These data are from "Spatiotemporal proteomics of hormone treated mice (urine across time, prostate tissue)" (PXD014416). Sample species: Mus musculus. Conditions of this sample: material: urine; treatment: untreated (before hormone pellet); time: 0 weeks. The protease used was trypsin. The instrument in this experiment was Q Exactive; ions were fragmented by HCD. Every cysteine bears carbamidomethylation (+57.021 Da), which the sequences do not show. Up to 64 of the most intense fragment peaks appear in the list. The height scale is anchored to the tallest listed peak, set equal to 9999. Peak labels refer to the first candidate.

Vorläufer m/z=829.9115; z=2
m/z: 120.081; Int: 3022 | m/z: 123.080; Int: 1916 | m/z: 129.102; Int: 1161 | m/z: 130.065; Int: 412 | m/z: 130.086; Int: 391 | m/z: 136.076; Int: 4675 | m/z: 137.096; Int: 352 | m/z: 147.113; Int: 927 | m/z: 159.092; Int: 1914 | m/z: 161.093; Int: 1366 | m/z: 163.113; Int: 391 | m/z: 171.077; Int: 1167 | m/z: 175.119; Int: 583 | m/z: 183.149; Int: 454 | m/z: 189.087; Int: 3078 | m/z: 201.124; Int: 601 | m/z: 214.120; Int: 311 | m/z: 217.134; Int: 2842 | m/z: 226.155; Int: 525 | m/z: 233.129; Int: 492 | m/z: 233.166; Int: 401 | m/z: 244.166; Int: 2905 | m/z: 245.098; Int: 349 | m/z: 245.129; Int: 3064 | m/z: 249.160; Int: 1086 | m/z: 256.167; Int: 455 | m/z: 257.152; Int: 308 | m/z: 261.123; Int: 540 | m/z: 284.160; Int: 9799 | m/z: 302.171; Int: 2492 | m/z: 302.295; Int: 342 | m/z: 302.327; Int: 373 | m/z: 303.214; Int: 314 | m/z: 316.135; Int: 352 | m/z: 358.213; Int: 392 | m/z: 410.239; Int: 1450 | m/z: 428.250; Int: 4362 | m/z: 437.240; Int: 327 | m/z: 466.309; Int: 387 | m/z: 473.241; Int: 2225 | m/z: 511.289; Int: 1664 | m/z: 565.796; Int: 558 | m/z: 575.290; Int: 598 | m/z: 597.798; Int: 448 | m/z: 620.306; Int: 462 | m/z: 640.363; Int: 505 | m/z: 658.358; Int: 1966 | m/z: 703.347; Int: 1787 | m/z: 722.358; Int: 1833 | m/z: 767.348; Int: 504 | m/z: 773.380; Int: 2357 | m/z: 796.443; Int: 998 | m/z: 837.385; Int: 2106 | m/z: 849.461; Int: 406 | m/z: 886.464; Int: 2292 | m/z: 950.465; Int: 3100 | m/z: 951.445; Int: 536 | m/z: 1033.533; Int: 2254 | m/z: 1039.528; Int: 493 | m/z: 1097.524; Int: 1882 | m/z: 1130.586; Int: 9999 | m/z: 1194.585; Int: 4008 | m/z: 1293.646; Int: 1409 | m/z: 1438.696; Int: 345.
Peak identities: 147.113 is y1, 244.166 is y2, 428.250 is y4, 575.290 is y5, 722.358 is y6, 837.385 is y7, 950.465 is y8, 1097.524 is y9, 1194.585 is y10, 597.798 is y10^2, 189.087 is b2, 302.171 is b3, 129.102 is y1-18, 130.086 is y1-17, 226.155 is y2-18, 410.239 is y4-18, 511.289 is y5-64, 658.358 is y6-64, 773.380 is y7-64, 886.464 is y8-64, 1033.533 is y9-64, 1130.586 is y10-64, 565.796 is y10-64^2, 1293.646 is y11-64, 171.077 is b2-18, 284.160 is b3-18, 161.093 is a2, 201.124 is internal SI, 217.134 is internal PF-28, 233.129 is internal YP-28, 245.098 is internal M[Oxidation]P, 245.129 is internal PF, 261.123 is internal YP, 358.213 is internal PFL, 473.241 is internal PFLD, 620.306 is internal PFLDF, 767.348 is internal PFLDFM[Oxidation], 120.081 is immonium F, 136.076 is immonium Y
Best hit: TSIYPFLDFM[Oxidation]PSPK (99%)
Explained intensity: 84%
Bond coverage: 11 of 13
Taxon: Mus musculus